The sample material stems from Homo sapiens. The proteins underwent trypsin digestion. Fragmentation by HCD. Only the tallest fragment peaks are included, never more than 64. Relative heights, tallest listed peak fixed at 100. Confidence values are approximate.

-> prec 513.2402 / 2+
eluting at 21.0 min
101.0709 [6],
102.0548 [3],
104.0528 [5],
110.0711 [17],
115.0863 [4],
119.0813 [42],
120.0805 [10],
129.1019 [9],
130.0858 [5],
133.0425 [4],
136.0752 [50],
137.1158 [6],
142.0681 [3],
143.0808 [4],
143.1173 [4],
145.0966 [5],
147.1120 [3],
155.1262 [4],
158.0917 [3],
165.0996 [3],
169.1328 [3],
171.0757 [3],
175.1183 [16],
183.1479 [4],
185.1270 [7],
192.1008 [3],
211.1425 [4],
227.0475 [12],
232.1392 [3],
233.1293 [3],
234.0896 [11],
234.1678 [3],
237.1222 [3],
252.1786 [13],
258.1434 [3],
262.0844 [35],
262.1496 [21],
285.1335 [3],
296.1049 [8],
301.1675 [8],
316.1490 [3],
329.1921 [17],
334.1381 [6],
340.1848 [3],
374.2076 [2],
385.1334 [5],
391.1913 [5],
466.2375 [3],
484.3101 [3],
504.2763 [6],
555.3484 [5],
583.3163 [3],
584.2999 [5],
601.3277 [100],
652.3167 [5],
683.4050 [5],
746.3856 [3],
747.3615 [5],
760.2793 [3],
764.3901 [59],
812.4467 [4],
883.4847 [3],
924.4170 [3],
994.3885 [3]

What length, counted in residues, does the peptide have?
Number of residues: 8.

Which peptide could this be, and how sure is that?
1) TC(cam)YPLESR - 0.99

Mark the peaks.
175.1183: y1
262.1496: y2
391.1913: y3
504.2763: y4
601.3277: y5
301.1675: y5++
764.3901: y6
924.4170: y7
262.0844: b2
158.0917: y1-NH3
583.3163: y5-H2O
584.2999: y5-NH3
746.3856: y6-H2O
747.3615: y6-NH3
234.0896: a2
183.1479: int. PL-CO
211.1425: int. PL
340.1848: int. PLE
374.2076: int. YPL
102.0548: immonium E
133.0425: immonium C(cam)
136.0752: immonium Y

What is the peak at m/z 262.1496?
The annotation at m/z 262.1496 is y2, which stands for the last 2 residues (SR), charge 1+.

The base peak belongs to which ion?
That peak, m/z 601.3277, is y5: the last 5 residues (PLESR), charge 1+.

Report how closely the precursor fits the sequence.
Error +1.0 ppm vs. calculated m/z 513.2397.

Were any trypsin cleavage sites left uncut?
There are none.